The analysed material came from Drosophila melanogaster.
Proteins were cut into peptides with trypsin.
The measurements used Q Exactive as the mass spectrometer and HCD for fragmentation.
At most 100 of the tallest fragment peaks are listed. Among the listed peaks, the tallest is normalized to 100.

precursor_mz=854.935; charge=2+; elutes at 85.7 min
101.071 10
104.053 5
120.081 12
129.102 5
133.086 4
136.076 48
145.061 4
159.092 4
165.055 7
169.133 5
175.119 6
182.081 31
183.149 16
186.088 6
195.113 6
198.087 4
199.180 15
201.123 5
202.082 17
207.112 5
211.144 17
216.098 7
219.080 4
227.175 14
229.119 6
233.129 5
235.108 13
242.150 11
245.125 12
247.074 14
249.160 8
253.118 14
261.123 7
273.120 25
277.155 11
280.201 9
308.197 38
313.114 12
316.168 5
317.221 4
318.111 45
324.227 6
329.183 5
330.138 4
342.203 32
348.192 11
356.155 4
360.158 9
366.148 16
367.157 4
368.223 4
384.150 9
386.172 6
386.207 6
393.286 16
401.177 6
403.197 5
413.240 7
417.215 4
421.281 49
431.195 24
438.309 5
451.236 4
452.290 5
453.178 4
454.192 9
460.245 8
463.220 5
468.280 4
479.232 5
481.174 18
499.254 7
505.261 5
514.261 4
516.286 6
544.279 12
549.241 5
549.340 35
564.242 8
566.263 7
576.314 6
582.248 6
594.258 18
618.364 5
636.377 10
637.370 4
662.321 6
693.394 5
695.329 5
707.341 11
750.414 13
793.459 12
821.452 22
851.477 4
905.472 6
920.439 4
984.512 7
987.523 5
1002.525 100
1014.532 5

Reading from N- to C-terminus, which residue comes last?
Y = tyrosine.

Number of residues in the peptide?
It contains 16 residues.

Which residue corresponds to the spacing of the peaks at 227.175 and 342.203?
Gap 115.028: aspartate (D), residue mass 115.027.

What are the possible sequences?
LLDMAYPPIIQSGGAY
Assignment confidence: 99%
Runners-up: none close

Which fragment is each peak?
* 101.071 = immonium Q
* 104.053 = immonium M
* 136.076 = immonium Y
* 182.081 = y1
* 186.088 = int. GGA
* 199.180 = a2
* 202.082 = int. SGG
* 227.175 = b2
* 235.108 = y2-H2O
* 253.118 = y2
* 273.120 = int. QSG
* 308.197 = int. PPI
* 318.111 = int. DMA
* 324.227 = int. PII
* 329.183 = int. IQS
* 330.138 = int. QSGG
* 342.203 = b3
* 360.158 = int. LDM
* 366.148 = int. MAY
* 367.157 = y4
* 421.281 = int. PPII
* 431.195 = int. LDMA
* 454.192 = y5
* 481.174 = int. DMAY
* 516.286 = a5
* 544.279 = b5
* 549.340 = int. PPIIQ
* 564.242 = y6-H2O
* 582.248 = y6
* 695.329 = y7
* 707.341 = b6
* 905.472 = y9
* 984.512 = y10-H2O
* 1002.525 = y10
* 1014.532 = b9